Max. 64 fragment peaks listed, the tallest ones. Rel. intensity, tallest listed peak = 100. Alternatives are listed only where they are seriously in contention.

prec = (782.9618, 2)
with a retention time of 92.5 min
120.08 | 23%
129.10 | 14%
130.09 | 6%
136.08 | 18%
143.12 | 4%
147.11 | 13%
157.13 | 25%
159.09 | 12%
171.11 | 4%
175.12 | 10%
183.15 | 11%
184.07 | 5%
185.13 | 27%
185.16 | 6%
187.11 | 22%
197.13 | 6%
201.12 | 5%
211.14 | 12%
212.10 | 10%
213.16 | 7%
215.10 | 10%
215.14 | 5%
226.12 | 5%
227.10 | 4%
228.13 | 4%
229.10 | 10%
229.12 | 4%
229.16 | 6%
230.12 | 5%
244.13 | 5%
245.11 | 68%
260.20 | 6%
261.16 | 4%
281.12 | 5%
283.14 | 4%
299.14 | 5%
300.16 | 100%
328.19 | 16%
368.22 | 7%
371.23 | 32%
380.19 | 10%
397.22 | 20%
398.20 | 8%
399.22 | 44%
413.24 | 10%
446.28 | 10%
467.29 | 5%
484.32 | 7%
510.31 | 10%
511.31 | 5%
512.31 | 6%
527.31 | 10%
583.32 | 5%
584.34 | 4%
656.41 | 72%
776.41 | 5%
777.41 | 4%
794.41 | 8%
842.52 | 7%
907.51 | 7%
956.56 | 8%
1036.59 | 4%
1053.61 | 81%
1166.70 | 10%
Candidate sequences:
#1 ALDVLPNSVPLWIK [99%]
PTMs: none
Monoisotopic mass: 1563.9025 Da
Order taken from the database: A1-L2, S8-V9, P10-L11
Ion assignments: 147.11 is y_1 | 260.20 is y_2 | 446.28 is y_3 | 656.41 is y_5 | 842.52 is y_7 | 956.56 is y_8 | 1053.61 is y_9 | 527.31 is y_9²⁺ | 1166.70 is y_10 | 185.13 is b_2 | 300.16 is b_3 | 399.22 is b_4 | 512.31 is b_5 | 129.10 is y_1-H2O | 130.09 is y_1-NH3 | 157.13 is a_2 | 371.23 is a_4 | 484.32 is a_5 | 183.15 is int LP-CO | 185.16 is int VL-CO | 187.11 is int SV | 197.13 is int VP | 201.12 is int LD-CO | 211.14 is int LP | 212.10 is int PN | 213.16 is int VL | 215.10 is int DV | 229.12 is int LD | 281.12 is int PNS-H2O | 299.14 is int PNS | 328.19 is int LDV | 397.22 is int PLW | 398.20 is int PNSV | 510.31 is int PLWI | 159.09 is Imm-W

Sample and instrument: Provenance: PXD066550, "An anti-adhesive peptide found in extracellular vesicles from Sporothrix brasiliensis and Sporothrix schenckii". The sample was prepared from Sporothrix sp. The digestion used trypsin. Instrument: Orbitrap Exploris 480 (fragmentation by HCD).